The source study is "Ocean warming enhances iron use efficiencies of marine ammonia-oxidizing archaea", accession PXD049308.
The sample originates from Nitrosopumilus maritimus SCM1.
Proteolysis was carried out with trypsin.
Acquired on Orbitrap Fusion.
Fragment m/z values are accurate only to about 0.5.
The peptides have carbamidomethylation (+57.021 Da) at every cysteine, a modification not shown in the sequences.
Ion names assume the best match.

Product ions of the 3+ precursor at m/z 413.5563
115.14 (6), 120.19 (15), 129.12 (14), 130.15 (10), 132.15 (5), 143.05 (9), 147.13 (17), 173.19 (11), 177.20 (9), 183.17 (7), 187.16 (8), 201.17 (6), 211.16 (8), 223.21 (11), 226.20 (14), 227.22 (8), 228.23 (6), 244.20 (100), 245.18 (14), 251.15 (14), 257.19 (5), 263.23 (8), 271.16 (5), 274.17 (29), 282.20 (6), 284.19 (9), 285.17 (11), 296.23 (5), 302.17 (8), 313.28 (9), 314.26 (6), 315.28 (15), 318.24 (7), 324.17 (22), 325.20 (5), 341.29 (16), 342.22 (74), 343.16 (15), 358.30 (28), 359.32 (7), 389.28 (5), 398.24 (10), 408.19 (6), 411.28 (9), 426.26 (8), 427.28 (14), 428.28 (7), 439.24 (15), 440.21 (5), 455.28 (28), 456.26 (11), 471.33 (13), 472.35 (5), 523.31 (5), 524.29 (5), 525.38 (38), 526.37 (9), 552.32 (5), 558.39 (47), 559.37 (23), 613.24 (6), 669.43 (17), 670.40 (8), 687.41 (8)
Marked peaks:
147.13 → y1 +K
244.20 → y2 +P
358.30 → y3 +N
471.33 → y4 +I
558.39 → y5 +S
687.41 → y6 +E
342.22 → b3 +GFH
455.28 → b4 +L
552.32 → b5 +P
129.12 → y1-H2O
226.20 → y2-H2O
187.16 → b2-H2O
324.17 → b3-H2O
177.20 → a2
427.28 → a4
341.29 → b6(2+) or y3-NH3
120.19 → immonium F
359.32 → y3 M+1
456.26 → b4 M+1
472.35 → y4 M+1
559.37 → y5 M+1
Sequences that fit:
1. GFHLPESINPK (99%)
Modifications: none
Calculated mass: 1237.6455 Da
Precursor error: +1.2 ppm
Cleavages seen: 8 of 10
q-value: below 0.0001
Protein match: Transcriptional regulator, RpiR family (Nmar_0167, A9A1U2)
Position in protein: 62-72
Protein's organism: Nitrosopumilus maritimus
Measured neutral mass: 1237.647 Da
Residues the ladder does not order: G1-H3